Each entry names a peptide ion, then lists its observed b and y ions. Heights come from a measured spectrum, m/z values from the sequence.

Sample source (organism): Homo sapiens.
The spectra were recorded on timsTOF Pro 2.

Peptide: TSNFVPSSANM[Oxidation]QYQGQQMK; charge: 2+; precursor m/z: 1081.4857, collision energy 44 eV
303.130 | 53 = b3
450.198 | 45 = b4
549.267 | 100 = b5
591.292 | 25 = y5
646.320 | 22 = b6
733.352 | 65 = b7
882.414 | 28 = y7
891.421 | 55 = b9
1005.464 | 49 = b10
1271.551 | 39 = y10
1342.588 | 52 = y11
1613.705 | 42 = y14

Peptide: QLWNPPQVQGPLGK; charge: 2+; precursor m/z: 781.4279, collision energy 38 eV
204.134 | 98 = y2
471.293 | 100 = y5
542.272 | 71 = b4
599.351 | 91 = y6
639.325 | 68 = b5
826.478 | 98 = y8
923.531 | 30 = y9
1020.584 | 62 = y10
1091.563 | 41 = b9
1134.627 | 48 = y11
1320.706 | 16 = y12

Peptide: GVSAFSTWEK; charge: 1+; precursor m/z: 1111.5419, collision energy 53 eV
462.235 | 100 = y3
563.282 | 82 = y4
650.314 | 58 = y5
797.383 | 83 = y6
836.394 | 56 = b8
955.452 | 56 = y8
965.436 | 50 = b9

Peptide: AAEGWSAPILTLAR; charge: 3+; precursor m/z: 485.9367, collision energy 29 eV
460.288 | 100 = y4
573.372 | 90 = y5
673.294 | 22 = b7
686.456 | 18 = y6
770.347 | 47 = b8
783.509 | 42 = y7

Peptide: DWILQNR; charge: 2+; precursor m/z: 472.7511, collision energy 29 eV
289.162 | 28 = y2
302.114 | 18 = b2
415.198 | 18 = b3
417.220 | 19 = y3
528.282 | 11 = b4
530.305 | 61 = y4
643.389 | 100 = y5

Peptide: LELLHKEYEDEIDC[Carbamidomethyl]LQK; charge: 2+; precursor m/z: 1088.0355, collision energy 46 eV
243.134 | 88 = b2
356.218 | 100 = b3
548.286 | 50 = y4
606.361 | 12 = b5
734.456 | 50 = b6
776.397 | 91 = y6
905.440 | 60 = y7

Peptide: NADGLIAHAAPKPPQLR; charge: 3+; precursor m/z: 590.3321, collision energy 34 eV
288.203 | 69 = y2
471.220 | 32 = b5
489.298 | 56 = y9^2+
513.314 | 38 = y4
557.828 | 43 = y10^2+
593.346 | 94 = y11^2+
610.367 | 100 = y5
649.888 | 43 = y12^2+
706.430 | 36 = y13^2+
734.941 | 50 = y14^2+
738.462 | 24 = y6
792.454 | 51 = y15^2+
827.973 | 35 = y16^2+
835.515 | 74 = y7
863.437 | 34 = b9
906.552 | 37 = y8
934.474 | 20 = b10
977.589 | 51 = y9
1114.648 | 40 = y10
1185.685 | 26 = y11

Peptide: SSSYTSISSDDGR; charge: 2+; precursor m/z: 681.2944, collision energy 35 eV
425.167 | 64 = b4
526.214 | 43 = b5
549.226 | 100 = y5
636.258 | 69 = y6
749.342 | 40 = y7
836.374 | 56 = y8
937.422 | 43 = y9
1100.485 | 55 = y10

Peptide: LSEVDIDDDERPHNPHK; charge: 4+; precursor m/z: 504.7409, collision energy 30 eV
284.172 | 59 = y2
330.166 | 59 = b3
381.224 | 100 = y3
429.234 | 50 = b4
507.765 | 78 = y8^2+
544.261 | 32 = b5
565.279 | 49 = y9^2+
622.792 | 46 = y10^2+
644.289 | 12 = b11^2+
680.305 | 85 = y11^2+
692.815 | 59 = b12^2+
729.379 | 19 = y6
736.847 | 65 = y12^2+
794.361 | 57 = y13^2+
818.366 | 27 = b14^2+
843.895 | 62 = y14^2+
885.480 | 47 = y7
908.416 | 38 = y15^2+
1014.523 | 35 = y8

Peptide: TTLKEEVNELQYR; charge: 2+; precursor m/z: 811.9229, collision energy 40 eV
444.282 | 44 = b4
466.241 | 17 = y3
573.324 | 56 = b5
579.325 | 21 = y4
702.367 | 77 = b6
708.367 | 50 = y5
801.435 | 18 = b7
822.410 | 66 = y6
915.478 | 5 = b8
921.479 | 100 = y7
1044.521 | 52 = b9
1050.521 | 28 = y8
1157.605 | 66 = b10
1179.564 | 29 = y9
1307.659 | 33 = y10

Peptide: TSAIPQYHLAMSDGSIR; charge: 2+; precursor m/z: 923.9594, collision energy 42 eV
260.124 | 100 = b3
373.208 | 73 = b4
375.235 | 89 = y3
432.257 | 67 = y4
634.315 | 37 = y6
836.393 | 69 = y8
898.442 | 58 = b8
949.477 | 49 = y9
1011.526 | 78 = b9
1086.536 | 46 = y10
1249.599 | 60 = y11
1474.711 | 57 = y13

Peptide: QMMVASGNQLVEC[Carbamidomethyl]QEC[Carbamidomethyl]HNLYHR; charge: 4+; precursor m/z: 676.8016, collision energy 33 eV
260.106 | 34 = b2
312.178 | 31 = y2
391.147 | 51 = b3
475.241 | 60 = y3
490.215 | 51 = b4
500.233 | 59 = y7^2+
561.252 | 59 = b5
564.754 | 48 = y8^2+
588.325 | 51 = y4
648.284 | 44 = b6
702.368 | 39 = y5
705.306 | 47 = b7
708.798 | 57 = y10^2+
773.320 | 52 = y11^2+
819.349 | 43 = b8
822.854 | 100 = y12^2+
879.396 | 48 = y13^2+
947.407 | 27 = b9
999.458 | 40 = y7
1072.474 | 53 = y17^2+
1416.590 | 53 = y10

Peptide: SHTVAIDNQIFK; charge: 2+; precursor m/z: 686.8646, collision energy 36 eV
225.098 | 53 = b2
294.181 | 56 = y2
326.146 | 76 = b3
407.265 | 79 = y3
425.214 | 11 = b4
496.251 | 48 = b5
535.324 | 43 = y4
609.336 | 100 = b6
649.367 | 26 = y5
724.362 | 56 = b7
764.394 | 74 = y6
838.405 | 52 = b8
877.478 | 40 = y7
948.515 | 48 = y8
966.464 | 34 = b9
1047.583 | 36 = y9
1148.631 | 32 = y10

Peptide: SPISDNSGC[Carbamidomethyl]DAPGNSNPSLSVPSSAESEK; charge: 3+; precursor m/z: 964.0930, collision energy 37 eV
385.208 | 32 = b4
417.696 | 63 = y8^2+
492.230 | 32 = y4
614.278 | 25 = b6
650.299 | 3 = y6
659.330 | 55 = y13^2+
701.310 | 29 = b7
737.331 | 24 = y7
834.384 | 100 = y8
893.926 | 53 = y18^2+
918.362 | 41 = b9
933.452 | 50 = y9
986.958 | 52 = y20^2+
1020.484 | 71 = y10
1033.389 | 38 = b10
1104.426 | 32 = b11
1133.568 | 25 = y11
1220.600 | 20 = y12
1258.500 | 43 = b13
1317.653 | 37 = y13
1573.618 | 31 = b16